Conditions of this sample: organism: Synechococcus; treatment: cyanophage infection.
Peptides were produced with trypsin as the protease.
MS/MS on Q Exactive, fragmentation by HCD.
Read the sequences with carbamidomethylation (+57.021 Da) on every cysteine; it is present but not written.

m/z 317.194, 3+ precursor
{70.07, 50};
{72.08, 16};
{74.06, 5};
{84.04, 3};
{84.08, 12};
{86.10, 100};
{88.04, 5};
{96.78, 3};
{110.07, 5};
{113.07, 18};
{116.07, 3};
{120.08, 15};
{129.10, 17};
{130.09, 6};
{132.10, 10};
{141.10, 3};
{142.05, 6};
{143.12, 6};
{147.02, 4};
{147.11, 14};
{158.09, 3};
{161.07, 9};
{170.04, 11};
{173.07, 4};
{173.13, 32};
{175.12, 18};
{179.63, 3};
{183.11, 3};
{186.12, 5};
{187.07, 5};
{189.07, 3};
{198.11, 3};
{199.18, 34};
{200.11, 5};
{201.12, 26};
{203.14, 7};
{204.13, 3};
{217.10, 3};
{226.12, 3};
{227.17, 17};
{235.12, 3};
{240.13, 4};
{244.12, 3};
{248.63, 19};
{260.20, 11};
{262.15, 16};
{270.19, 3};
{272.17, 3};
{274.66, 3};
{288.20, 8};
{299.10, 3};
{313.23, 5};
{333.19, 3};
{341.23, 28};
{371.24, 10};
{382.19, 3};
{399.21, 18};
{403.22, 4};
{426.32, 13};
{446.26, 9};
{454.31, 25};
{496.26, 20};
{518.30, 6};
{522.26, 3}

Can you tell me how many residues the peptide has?
8 residues long.

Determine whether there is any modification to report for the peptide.
Nope.

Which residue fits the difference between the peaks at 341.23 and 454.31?
For a gap of 113.08, the match is leucine or isoleucine (L/I), with residue mass 113.08.

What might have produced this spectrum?
RLALPHSR - very high, 99%

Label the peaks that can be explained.
m/z 175.12: y(1)
m/z 262.15: y(2)
m/z 399.21: y(3)
m/z 200.11: y(3)^2
m/z 496.26: y(4)
m/z 248.63: y(4)^2
m/z 270.19: b(2)
m/z 341.23: b(3)
m/z 454.31: b(4)
m/z 158.09: y(1)-NH3
m/z 313.23: a(3)
m/z 426.32: a(4)
m/z 235.12: int PH
m/z 70.07: imm P
m/z 86.10: imm L/I
m/z 110.07: imm H

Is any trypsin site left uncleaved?
Uncut after R1; total 1.

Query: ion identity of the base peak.
For m/z 86.10, the assignment is imm L/I: the immonium ion of leucine or isoleucine.